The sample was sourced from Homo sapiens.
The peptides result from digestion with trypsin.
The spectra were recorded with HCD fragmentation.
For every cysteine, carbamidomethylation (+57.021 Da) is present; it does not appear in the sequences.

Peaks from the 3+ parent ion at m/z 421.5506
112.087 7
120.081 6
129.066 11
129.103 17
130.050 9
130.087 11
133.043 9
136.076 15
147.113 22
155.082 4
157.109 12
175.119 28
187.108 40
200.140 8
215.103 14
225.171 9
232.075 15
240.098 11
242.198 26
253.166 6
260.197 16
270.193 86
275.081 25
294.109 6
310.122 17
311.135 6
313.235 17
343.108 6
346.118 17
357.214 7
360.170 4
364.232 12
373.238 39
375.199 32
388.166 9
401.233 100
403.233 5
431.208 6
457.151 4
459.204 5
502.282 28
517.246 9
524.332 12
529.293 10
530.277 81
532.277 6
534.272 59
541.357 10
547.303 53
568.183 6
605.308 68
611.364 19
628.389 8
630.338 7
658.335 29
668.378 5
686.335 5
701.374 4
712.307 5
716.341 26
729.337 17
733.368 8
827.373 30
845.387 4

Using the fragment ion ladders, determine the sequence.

The precursor at m/z 421.5506, charge 3+, has a neutral mass of 1261.630 Da.

y ladder as read from the C-terminus, with water plus a proton (19.018) as the base:
y1 147.113: +128.095 = K
y2 260.197: +113.084 = L/I
y4 534.272: +274.075 = possibly C(+57.02) + N (order not shown)
y5 605.308: +71.036 = A
y6 733.368: +128.060 = Q
Step from the final y ion to the whole peptide (MH+): 529.27 = residues not identified by this step

We read the b series from the N-terminus, starting from a proton (1.007):
b2 270.193: +269.186 = possibly L/I + R (order not shown)
b3 401.233: +131.040 = M
b4 530.277: +129.044 = E
b5 658.335: +128.058 = Q

Result: <gap 269.186>MEQA<gap 274.075>LK, incomplete where a mass is shown. Any L could be I.

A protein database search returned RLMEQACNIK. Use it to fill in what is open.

269.186 Da is RL, whose residues add up to 269.185.
274.075 Da is C(cam)N, whose residues add up to 274.074.
Peptide mass: 1261.627 Da (calculated).

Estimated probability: 0.99
Assignments:
401.233 b3
270.193 b2
530.277 b4
605.308 y5
534.272 y4
373.238 a3
658.335 b5
502.282 a4
716.341 y6-NH3
242.198 a2
275.081 internal CN
147.113 y1
346.118 internal ACN
129.103 y1-H2O
260.197 y2
232.075 internal AC
130.087 y1-NH3
517.246 y4-NH3
133.043 imm(C(cam))
388.166 internal CNI
733.368 y6
357.214 y3-NH3
112.087 imm(R-NH3)
630.338 a5
253.166 b2-NH3
459.204 internal ACNI
845.387 y7-NH3